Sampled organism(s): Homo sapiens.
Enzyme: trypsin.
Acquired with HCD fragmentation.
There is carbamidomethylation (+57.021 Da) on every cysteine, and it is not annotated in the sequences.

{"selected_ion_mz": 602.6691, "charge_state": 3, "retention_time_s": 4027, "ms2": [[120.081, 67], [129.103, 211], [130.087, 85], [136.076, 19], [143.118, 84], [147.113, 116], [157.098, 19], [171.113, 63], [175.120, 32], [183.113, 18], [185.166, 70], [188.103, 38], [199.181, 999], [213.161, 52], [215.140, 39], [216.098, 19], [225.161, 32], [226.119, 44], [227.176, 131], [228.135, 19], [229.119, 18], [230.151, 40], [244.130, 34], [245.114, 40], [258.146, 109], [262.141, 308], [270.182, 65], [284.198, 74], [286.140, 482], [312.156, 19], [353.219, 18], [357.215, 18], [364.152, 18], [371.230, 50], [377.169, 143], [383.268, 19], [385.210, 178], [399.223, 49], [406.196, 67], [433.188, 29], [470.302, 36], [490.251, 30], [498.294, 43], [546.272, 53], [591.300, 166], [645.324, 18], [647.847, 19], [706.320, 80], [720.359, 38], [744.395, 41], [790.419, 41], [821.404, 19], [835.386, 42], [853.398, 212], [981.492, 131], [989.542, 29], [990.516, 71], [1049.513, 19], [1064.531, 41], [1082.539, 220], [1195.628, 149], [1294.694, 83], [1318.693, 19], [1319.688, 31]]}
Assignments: {"120.081": "immonium F", "129.103": "y1-H2O", "130.087": "y1-NH3", "143.118": "internal GI-CO", "147.113": "y1", "171.113": "internal GI", "185.166": "internal IV-CO", "199.181": "a2", "213.161": "internal IV", "215.140": "internal LT", "227.176": "b2", "229.119": "internal ID", "230.151": "internal TK", "244.130": "y2-H2O", "245.114": "y2-NH3", "262.141": "y2", "270.182": "internal GIV", "286.140": "internal IDG", "364.152": "internal FDT", "371.230": "a4", "377.169": "y3", "383.268": "internal GIVL", "385.210": "internal DGIV", "399.223": "b4", "490.251": "y4", "591.300": "y5", "647.847": "y11²⁺", "790.419": "y14²⁺", "835.386": "y7-H2O", "853.398": "y7", "981.492": "y8", "1064.531": "y9-H2O", "1082.539": "y9", "1195.628": "y10", "1294.694": "y11"}
Suggested sequence: LIDGIVLTKFDTIDDK (confident)
PTMs: none; Precursor error: +1.8 ppm; Explained intensity: 81%; Cleavages seen: 12 of 15